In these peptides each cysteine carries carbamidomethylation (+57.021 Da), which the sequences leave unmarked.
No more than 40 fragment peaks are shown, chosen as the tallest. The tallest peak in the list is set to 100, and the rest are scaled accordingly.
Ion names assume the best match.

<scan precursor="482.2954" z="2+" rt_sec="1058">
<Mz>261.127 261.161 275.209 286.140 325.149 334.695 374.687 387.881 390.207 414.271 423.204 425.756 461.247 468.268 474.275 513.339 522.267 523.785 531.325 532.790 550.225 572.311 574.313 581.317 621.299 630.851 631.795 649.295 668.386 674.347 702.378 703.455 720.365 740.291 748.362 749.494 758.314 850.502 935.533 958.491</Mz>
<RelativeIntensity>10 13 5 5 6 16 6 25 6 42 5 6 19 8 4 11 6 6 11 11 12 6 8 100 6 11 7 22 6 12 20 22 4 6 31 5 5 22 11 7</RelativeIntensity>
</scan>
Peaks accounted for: y2 (275.209), y7 (850.502), y7 2+ (425.756), b2 (261.161), b3 (390.207), b5-H2O (572.311)
Best hit: IFESLVKK
Estimated confidence: high
Mods: none; Molecular formula: C46H78N10O12; Mass error: -4.0 ppm; Explained intensity: 11%; Cleavages seen: 4 of 7; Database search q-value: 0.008; Protein match: Gliding motility protein MglB (mglB, Q1DB03); Position in protein: 128-135; Taxon: Myxococcus xanthus; Stretches of unproven order: S4-V6
Looks chimeric with: GEVPEGEHVVPLGK/3 at m/z 482.92, with b3 (286.140), y4 (414.271), y5 (513.339), y9 (935.533)

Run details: The origin of the sample is Myxococcus xanthus DK 1622. The sample: strain: DK1622 background; material: cells. The sample was digested using trypsin. Fragmentation: HCD; instrument: Orbitrap Exploris 480.